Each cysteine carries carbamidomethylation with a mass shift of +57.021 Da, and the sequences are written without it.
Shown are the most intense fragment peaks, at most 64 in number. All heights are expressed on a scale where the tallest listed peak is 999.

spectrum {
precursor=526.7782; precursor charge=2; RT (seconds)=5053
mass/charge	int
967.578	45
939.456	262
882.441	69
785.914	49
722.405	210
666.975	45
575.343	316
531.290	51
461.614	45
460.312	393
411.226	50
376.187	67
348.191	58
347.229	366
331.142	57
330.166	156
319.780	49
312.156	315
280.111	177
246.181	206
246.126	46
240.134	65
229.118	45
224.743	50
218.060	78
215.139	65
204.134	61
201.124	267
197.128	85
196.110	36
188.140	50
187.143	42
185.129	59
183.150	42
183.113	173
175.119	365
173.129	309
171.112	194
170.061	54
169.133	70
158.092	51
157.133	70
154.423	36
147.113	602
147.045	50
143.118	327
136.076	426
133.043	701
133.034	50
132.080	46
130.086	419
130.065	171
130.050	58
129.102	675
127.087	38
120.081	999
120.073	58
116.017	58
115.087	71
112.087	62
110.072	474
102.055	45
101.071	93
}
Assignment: LGCFN[+0.9840]LTVK
Probability: 0.99
Mods: deamidation on N5; Molecular formula: C47H77N11O14S; Error: +4.4 ppm; Taxon: Homo sapiens; Precursor neutral mass: 1051.542 Da
What each peak is:
m/z 120.08: imm F
m/z 129.10: y1-H2O+
m/z 130.09: y1-NH3+
m/z 133.04: imm C(cam)
m/z 143.12: a2+
m/z 147.11: y1+
m/z 171.11: b2+
m/z 173.13: internal TV-CO
m/z 183.11: internal TV-H2O
m/z 187.14: internal LT-CO
m/z 197.13: internal LT-H2O
m/z 201.12: internal TV
m/z 215.14: internal LT
m/z 218.06: internal GC
m/z 229.12: internal N[+0.9840]L
m/z 246.18: y2+
m/z 312.16: internal N[+0.9840]LT-H2O
m/z 330.17: internal N[+0.9840]LT
m/z 331.14: b3+
m/z 347.23: y3+
m/z 376.19: internal FN[+0.9840]L
m/z 460.31: y4+
m/z 575.34: y5+
m/z 722.41: y6+
m/z 882.44: y7+
m/z 939.46: y8+

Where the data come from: The sample under study is from Homo sapiens. Conditions of this sample: strain: HUVEC (primary human umbilical vein endothelial cells); material: endothelial cells; treatment: interleukin 1-beta; extract: nuclear protein fraction; method: label-free DDA, Q Exactive. Enzymatic digestion was performed using trypsin. MS2 fragmentation method: HCD.